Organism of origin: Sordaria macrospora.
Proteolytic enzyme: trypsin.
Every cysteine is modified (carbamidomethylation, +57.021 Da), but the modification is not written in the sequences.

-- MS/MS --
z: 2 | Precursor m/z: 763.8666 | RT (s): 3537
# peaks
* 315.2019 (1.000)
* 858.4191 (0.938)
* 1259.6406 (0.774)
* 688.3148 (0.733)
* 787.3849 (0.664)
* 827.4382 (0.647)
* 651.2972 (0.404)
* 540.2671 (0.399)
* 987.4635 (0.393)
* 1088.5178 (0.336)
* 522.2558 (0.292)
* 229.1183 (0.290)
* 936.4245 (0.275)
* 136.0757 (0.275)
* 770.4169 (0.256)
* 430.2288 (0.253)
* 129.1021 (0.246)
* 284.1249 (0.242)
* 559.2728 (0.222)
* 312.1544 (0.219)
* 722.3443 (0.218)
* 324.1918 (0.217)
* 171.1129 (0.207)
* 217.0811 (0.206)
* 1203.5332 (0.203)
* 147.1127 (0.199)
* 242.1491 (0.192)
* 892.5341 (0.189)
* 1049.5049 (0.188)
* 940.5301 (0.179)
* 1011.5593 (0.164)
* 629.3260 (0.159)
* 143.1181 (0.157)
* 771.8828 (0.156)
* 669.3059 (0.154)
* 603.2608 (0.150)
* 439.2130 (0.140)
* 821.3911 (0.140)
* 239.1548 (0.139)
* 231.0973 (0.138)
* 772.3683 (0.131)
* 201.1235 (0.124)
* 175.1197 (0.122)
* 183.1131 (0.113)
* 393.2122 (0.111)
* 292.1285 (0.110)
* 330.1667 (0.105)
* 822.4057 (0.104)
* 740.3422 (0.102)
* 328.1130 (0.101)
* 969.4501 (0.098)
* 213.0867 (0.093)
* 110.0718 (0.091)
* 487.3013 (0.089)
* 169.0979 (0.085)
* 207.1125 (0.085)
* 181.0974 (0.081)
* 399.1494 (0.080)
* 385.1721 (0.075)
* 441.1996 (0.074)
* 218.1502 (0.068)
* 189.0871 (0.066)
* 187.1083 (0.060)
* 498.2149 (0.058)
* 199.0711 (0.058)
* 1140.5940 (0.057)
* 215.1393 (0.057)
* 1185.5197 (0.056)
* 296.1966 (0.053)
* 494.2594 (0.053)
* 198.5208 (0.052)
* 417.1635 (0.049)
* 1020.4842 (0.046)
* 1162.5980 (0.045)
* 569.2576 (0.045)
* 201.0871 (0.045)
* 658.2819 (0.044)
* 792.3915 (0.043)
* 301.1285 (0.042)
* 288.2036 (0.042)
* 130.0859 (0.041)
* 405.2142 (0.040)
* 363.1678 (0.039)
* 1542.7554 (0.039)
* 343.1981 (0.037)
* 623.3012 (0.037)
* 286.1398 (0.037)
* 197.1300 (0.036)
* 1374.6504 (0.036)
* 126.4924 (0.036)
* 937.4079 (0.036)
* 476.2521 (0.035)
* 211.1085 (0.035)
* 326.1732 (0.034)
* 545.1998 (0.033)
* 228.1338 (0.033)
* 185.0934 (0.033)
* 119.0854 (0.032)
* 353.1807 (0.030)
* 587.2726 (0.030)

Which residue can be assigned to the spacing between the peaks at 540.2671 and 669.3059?
Gap: 129.0388 | Match: glutamate (E) | Residue mass: 129.0426

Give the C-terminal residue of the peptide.
K = lysine.

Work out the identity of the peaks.
- y1, 147.11
- y2, 218.15
- y3, 315.20
- y4, 430.23
- y5, 559.27
- y6, 688.31
- y7, 787.38
- y8, 858.42
- y9, 987.46
- y10, 1088.52
- y11, 1203.53
- b2, 211.11
- b3, 324.19
- b4, 439.21
- b5, 540.27
- b6, 669.31
- b7, 740.34
- y1-H2O, 129.10
- y1-NH3, 130.09
- y2-NH3, 201.12
- y9-H2O, 969.45
- y11-H2O, 1185.52
- b5-H2O, 522.26
- b6-H2O, 651.30
- b7-H2O, 722.34
- a2, 183.11
- a3, 296.20
- internal-AV-CO, 143.12
- internal-PA, 169.10
- internal-AV, 171.11
- internal-DP-CO, 185.09
- internal-DT-CO, 189.09
- internal-DT-H2O, 199.07
- internal-EA, 201.09
- internal-DP, 213.09
- internal-DT, 217.08
- internal-LD, 229.12
- internal-TE, 231.10
- internal-DPA, 284.12
- internal-LDT-H2O, 312.15
- internal-LDT, 330.17
- internal-DTEA, 417.16

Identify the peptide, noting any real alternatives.
[Gln->pyro-Glu]-QVLDTEAVEEDPAK (99%)

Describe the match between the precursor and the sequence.
With a calculated m/z of 763.8647, the error comes to +2.5 ppm.

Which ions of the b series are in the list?
b2, b3, b4, b5, b6 and b7.